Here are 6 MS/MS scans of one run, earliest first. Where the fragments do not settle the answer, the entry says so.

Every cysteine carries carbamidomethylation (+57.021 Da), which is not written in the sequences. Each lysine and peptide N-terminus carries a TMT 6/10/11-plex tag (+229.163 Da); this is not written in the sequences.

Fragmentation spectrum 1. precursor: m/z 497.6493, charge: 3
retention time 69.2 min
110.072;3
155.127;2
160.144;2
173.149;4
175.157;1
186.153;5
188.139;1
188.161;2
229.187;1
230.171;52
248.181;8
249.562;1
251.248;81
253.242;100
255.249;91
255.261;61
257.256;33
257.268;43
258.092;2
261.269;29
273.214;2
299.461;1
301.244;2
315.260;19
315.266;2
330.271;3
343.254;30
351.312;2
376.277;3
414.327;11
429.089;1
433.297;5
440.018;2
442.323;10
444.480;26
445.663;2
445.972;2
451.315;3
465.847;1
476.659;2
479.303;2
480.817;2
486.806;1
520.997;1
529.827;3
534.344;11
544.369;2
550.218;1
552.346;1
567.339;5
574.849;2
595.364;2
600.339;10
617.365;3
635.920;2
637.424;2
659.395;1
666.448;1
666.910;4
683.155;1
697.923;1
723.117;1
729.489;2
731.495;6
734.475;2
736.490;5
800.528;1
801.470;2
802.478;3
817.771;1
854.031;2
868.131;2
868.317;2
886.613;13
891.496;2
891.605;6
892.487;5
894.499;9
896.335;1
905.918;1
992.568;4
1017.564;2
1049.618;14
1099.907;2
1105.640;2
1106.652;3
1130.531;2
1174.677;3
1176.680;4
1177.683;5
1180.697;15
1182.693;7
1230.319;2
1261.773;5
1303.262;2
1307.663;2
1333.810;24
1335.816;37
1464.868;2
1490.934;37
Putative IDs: unknown
Neutral mass: 1489.926 Da

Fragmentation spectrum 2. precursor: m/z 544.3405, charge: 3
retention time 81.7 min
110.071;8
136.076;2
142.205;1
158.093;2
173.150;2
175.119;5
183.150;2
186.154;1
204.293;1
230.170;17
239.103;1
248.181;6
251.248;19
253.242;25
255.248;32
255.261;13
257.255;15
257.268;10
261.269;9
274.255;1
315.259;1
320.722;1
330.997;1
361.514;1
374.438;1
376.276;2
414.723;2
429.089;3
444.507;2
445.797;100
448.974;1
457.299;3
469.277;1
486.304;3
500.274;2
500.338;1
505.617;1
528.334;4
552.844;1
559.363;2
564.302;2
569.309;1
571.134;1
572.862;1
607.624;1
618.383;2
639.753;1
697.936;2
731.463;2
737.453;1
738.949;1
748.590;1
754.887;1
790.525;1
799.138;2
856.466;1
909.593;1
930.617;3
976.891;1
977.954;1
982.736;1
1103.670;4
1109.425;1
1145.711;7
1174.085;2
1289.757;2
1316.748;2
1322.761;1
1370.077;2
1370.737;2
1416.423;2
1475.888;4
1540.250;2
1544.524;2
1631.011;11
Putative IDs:
1) INAPYKPITR [uncertain]
Neutral mass: 1630.000 Da
Fragment ions: y1 175.119 | y4 486.304 | y7 1103.670 | b2 457.299 | b3 528.334 | b6 1145.711 | y1-NH3 158.093 | y4-NH3 469.277 | a1 315.259 | a3 500.338 | prec 1631.011 | imm Y 136.076 | tag ion 230.170

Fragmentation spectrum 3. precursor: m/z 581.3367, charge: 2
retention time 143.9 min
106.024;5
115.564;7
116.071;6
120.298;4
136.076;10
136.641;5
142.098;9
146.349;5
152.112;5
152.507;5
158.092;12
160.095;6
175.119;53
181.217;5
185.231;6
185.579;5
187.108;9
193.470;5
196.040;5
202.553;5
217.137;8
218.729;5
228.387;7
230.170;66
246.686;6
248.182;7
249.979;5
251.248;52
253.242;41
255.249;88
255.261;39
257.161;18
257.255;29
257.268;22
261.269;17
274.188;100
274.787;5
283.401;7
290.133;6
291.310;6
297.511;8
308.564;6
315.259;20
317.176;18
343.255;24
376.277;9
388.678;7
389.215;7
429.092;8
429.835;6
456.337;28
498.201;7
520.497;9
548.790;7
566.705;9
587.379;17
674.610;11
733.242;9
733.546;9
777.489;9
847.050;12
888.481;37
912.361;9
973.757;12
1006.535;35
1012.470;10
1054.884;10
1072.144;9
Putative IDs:
1) LLMWDVR [favoured]
Neutral mass: 1160.659 Da
Fragment ions: y1 175.119 | y2 274.188 | y3 389.215 | b1 343.255 | b2 456.337 | b3 587.379 | b5 888.481 | y1-NH3 158.092 | y2-NH3 257.161 | a1 315.259 | tag ion 230.170

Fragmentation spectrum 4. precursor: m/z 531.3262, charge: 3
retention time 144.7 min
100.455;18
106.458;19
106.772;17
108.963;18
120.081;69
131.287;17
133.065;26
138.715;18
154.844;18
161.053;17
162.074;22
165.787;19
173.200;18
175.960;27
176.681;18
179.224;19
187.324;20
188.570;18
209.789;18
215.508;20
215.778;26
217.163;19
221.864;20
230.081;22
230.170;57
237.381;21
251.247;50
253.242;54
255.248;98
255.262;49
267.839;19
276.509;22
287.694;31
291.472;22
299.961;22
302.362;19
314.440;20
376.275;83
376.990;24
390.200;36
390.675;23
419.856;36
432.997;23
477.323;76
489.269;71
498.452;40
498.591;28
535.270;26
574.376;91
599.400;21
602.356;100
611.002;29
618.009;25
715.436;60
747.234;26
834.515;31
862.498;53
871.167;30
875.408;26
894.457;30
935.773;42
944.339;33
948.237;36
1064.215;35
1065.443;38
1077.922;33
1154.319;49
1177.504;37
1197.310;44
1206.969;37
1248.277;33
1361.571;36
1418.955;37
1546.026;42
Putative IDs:
1) CVLIFGVPTK [secure]
PTMs: only the fixed ones | Taxon: Cyprinodon variegatus | Neutral mass: 1590.957 Da
Fragment ions: y1 376.275 | y2 477.323 | y3 574.376 | y3^2 287.694 | b1 390.200 | b2 489.269 | b3 602.356 | b4 715.436 | b5 862.498 | a5 834.515 | imm F 120.081 | tag ion 230.170

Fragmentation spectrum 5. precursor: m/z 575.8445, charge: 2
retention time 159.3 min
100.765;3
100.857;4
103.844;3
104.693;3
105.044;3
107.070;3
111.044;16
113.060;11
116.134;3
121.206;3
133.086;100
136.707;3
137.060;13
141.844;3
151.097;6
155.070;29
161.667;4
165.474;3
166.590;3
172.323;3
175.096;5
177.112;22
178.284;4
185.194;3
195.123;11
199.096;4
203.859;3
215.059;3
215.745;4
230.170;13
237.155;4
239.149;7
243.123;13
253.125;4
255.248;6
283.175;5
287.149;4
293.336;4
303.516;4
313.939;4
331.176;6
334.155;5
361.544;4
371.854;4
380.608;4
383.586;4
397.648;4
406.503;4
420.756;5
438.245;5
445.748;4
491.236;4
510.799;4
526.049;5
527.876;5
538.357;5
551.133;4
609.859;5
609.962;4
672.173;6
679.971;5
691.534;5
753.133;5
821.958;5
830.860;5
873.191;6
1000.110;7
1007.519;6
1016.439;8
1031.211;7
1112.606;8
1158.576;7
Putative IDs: unassigned
Neutral mass: 1149.674 Da

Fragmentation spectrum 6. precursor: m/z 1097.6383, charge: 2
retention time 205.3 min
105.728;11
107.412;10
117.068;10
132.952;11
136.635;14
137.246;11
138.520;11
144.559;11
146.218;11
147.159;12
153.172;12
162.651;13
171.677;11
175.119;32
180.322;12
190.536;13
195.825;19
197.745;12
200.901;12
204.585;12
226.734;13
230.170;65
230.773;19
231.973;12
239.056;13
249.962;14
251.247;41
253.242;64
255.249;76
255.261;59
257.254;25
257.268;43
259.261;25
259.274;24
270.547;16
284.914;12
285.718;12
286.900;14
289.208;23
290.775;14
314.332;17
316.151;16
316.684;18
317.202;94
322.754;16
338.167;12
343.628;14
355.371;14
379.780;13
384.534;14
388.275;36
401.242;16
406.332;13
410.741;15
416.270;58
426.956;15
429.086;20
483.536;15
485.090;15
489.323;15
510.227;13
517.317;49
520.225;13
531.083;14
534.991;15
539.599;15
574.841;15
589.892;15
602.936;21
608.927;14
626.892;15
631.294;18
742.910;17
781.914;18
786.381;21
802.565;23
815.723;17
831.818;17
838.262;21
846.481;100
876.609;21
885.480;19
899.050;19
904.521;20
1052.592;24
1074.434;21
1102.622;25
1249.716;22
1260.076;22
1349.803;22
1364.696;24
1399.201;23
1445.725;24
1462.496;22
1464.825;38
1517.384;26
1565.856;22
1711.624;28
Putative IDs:
1) SVTLTDVVVFPTVATLFR [uncertain]
Neutral mass: 2193.262 Da
Fragment ions: y1 175.119 | y8 904.521 | y11 1249.716 | b1 317.202 | b2 416.270 | b3 517.317 | b6 846.481 | a1 289.208 | a2 388.275 | a3 489.323 | internal TDV 316.151 | tag ion 230.170

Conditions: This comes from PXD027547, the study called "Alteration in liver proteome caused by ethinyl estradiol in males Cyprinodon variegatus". The sample comes from Cyprinodon variegatus. Recorded for this sample: run type: fraction series; material: liver; sex: male; TMT mix: 5 ethinyl estradiol 100 ng/L pools and 5 solvent control (DMSO) pools; time: 7 days exposure. The peptides result from digestion with trypsin. MS used: LTQ Orbitrap Elite.